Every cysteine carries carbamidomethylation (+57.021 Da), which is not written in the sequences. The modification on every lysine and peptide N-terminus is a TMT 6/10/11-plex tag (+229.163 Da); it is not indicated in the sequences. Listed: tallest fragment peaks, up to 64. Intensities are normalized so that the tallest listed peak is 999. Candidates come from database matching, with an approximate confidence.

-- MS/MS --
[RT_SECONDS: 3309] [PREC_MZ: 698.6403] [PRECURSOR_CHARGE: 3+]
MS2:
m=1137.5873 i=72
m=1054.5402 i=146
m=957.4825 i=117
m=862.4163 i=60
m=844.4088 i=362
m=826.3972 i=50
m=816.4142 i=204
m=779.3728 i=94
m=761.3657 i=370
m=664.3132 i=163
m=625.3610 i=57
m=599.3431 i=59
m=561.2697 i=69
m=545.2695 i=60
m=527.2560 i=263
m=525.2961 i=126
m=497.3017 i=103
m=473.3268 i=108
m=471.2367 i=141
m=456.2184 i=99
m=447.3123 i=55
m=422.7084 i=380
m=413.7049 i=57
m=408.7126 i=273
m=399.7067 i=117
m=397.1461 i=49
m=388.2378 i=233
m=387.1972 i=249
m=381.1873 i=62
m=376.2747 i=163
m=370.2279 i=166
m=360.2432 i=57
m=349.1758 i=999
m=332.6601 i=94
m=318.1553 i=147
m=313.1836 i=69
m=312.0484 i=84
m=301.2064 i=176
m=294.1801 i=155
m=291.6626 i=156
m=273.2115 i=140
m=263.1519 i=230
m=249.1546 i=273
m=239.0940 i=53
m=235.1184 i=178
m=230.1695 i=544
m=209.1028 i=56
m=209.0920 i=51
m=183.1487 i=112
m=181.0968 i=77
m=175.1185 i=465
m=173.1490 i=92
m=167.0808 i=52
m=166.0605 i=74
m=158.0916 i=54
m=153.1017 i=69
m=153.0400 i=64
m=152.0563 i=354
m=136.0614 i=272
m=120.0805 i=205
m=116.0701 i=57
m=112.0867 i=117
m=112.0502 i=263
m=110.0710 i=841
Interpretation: ASHGDFPLT[Phospho]PHAS[Phospho]PDR (prob. 99%)
Modifications: phosphorylation on T9 and phosphorylation on S13; Bond coverage: 10 of 15; Neutral mass: 2092.899 Da
Peak labels: 110.0710 [imm H], 112.0867 [imm R-NH3], 120.0805 [imm F], 158.0916 [y1-NH3+], 175.1185 [y1+], 209.1028 [HA internal], 230.1695 [tag ion], 235.1184 [PH internal], 263.1519 [b3++], 273.2115 [a1+], 291.6626 [b4++], 301.2064 [b1+], 332.6601 [y6-H3PO4++], 349.1758 [b5++], 360.2432 [a2+], 370.2279 [b2-H2O+], 381.1873 [y7-H3PO4++], 387.1972 [y3+], 388.2378 [b2+], 397.1461 [SHGD internal], 413.7049 [b6-H2O++], 422.7084 [b6++], 456.2184 [y4-H3PO4+], 471.2367 [b7++], 497.3017 [a3+], 525.2961 [b3+], 527.2560 [y5-H3PO4+], 664.3132 [y6-H3PO4+], 761.3657 [y7-H3PO4+], 816.4142 [a6+], 826.3972 [b6-H2O+], 844.4088 [b6+], 1054.5402 [b8+], 1137.5873 [b9-H3PO4+]

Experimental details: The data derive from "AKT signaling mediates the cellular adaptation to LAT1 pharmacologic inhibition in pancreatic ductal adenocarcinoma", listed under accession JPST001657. The specimen is from Homo sapiens. Protease for the digest: trypsin. MS used: Q Exactive.